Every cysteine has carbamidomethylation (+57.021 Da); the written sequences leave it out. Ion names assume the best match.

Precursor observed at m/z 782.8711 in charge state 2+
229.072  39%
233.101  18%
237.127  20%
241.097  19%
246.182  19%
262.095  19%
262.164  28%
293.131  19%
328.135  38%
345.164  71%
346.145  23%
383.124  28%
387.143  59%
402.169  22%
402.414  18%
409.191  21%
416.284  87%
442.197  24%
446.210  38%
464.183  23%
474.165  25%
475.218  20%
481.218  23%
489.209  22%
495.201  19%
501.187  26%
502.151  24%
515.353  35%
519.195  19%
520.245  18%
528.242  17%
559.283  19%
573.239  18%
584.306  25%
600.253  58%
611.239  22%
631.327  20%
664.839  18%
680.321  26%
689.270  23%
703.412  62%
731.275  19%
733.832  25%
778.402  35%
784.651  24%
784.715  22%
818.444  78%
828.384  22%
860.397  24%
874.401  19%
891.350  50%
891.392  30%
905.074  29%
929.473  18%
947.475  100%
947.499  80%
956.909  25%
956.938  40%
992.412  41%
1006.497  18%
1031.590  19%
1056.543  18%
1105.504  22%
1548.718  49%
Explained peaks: 246.18 is y2, 416.28 is y4, 502.15 is b5-NH3, 515.35 is y5, 519.20 is b5, 600.25 is b6-H2O, 703.41 is y7, 818.44 is y8, 929.47 is y9-H2O, 947.48 is y9
Rank 1: EMSGNVEDGMVAVVK
Confidence in the match: 0.99
Chemical formula: C64H109N17O24S2
Monoisotopic mass: 1563.7273 Da
Mass error: +0.2 ppm
Intensity explained: 25%
Backbone bonds with an ion: 7 of 14
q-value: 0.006
Order not fixed by the main ion series: E1-N5, G9-M10, A12-V13, V14-K15

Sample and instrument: Digestion protease: trypsin. Recorded on timsTOF Pro.